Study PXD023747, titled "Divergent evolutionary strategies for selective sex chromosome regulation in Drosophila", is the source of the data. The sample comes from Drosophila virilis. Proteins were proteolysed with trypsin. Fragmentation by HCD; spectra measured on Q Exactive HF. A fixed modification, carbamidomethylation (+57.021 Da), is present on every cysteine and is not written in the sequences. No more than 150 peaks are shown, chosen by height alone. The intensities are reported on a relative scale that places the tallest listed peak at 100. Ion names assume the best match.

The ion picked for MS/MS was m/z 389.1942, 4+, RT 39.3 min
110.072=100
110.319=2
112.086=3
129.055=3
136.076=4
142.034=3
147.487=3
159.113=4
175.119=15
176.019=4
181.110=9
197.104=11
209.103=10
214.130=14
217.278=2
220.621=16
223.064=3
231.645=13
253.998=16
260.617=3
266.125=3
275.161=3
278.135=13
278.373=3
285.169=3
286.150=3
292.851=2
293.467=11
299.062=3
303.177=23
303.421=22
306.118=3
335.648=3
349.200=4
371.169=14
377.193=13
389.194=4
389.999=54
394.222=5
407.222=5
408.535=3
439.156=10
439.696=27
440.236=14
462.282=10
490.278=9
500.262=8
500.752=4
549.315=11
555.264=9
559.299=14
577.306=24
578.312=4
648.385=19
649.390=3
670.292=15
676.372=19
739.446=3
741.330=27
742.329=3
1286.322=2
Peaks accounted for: 175.119 [y_1] | 303.177 [y_2] | 440.236 [y_3] | 220.621 [y_3²⁺] | 555.264 [y_4] | 278.135 [y_4²⁺] | 670.292 [y_5] | 335.648 [y_5²⁺] | 741.330 [y_6] | 371.169 [y_6²⁺] | 439.696 [y_7²⁺] | 293.467 [y_7³⁺] | 214.130 [b_2] | 377.193 [b_3] | 490.278 [b_4] | 577.306 [b_5] | 676.372 [b_6] | 407.222 [b_7²⁺] | 285.169 [y_2-H2O] | 286.150 [y_2-NH3] | 197.104 [b_2-NH3] | 559.299 [b_5-H2O] | 349.200 [a_3] | 462.282 [a_4] | 549.315 [a_5] | 648.385 [a_6] | 389.194 [prec⁴⁺] | 181.110 [int. HA-CO] | 209.103 [int. HA] | 266.125 [int. HQ] | 439.156 [int. HADD] | 110.072 [immonium H] | 112.086 [immonium R-NH3] | 136.076 [immonium Y] | 578.312 [b_5 isotope] | 649.390 [a_6 isotope] | 742.329 [y_6 isotope]
Rank 1: GRYISVHADDHQR
P(correct): 0.99
Mods: none | Precursor mass error: -1.2 ppm | Species: Drosophila virilis | Residues the ladder does not order: G1-R2